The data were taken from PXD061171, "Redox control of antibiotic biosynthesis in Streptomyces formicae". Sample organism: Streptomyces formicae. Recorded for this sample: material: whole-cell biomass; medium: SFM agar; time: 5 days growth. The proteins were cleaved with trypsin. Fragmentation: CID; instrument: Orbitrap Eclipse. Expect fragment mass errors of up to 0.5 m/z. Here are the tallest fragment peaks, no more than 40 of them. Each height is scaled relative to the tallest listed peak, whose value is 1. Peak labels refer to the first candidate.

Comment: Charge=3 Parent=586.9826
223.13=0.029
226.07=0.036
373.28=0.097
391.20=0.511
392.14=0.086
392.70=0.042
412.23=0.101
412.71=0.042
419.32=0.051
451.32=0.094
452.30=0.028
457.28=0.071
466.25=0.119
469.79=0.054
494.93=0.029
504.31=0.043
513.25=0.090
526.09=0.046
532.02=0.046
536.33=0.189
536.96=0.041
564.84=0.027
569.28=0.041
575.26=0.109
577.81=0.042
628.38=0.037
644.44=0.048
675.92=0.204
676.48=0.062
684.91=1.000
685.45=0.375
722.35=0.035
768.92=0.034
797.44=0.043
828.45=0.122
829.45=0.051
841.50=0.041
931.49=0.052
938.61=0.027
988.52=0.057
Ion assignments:
y2 +GF	223.13
y4 +PA	391.20
y5 +I	504.31
y8 +PIN	828.45
b1 +(tmtpro)-N	419.32
b3 +PQ	644.44
b6 +TGE	931.49
b6^2	466.25
b9^2 +PIN	628.38
b10^2 +I	684.91
b12^2 +PA	768.92
b13^2 +G	797.44
b10-H2O^2	675.92
y4-H2O or b4^2	373.28
y4 13C	392.14
y8 13C	829.45
Rank 1: (tmtpro)-NPQTGEPINIPAGF
Match confidence: very likely, 90%
PTMs: a TMTpro tag on the N-terminus; Theoretical neutral mass: 1757.9273 Da; Precursor error: -0.7 ppm; Matched intensity: 59%; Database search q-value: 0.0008; Source protein: DNA-binding protein HU 1 (KY5_3107c, A0A291Q9G9); Protein positions: 63-76; Order taken from the database: P2-Q3, T4-E6, P7-N9, P11-A12